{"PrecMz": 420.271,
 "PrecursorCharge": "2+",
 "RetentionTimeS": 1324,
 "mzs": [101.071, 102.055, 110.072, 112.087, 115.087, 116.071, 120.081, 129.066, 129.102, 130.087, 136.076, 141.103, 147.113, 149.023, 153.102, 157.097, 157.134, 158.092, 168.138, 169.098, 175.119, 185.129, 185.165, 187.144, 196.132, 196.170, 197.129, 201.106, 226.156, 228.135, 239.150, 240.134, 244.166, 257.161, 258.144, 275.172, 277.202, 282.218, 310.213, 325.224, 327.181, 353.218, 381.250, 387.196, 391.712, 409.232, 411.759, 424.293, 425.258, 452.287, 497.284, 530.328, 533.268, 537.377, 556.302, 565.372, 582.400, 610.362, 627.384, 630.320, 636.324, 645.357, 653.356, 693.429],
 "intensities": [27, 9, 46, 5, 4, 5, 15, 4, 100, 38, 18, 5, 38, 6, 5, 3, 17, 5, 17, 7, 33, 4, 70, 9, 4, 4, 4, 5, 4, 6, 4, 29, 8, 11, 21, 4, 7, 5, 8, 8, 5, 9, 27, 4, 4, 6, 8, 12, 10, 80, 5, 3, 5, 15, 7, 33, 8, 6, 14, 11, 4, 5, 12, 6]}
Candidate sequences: {"LLPQLQK": "about even"}
Precursor neutral mass: 838.527 Da
Fragment annotation: y1 = 147.113 | y2 = 275.172 | b4 = 452.287 | b5 = 565.372 | b6 = 693.429 | y1-18 = 129.102 | y1-17 = 130.087 | y2-18 = 257.161 | y2-17 = 258.144 | a4 = 424.293 | a5 = 537.377 | prec-17^2+ = 411.759 | imm(Q) = 101.071

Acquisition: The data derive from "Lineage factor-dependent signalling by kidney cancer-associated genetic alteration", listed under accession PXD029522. The sample originates from Homo sapiens. Recorded for this sample: material: cells; health: clear cell renal cell carcinoma; treatment: anti-PAX8 pull-down. The digesting enzyme was trypsin. Mass spectrometer: Q Exactive. Fragmentation method: HCD.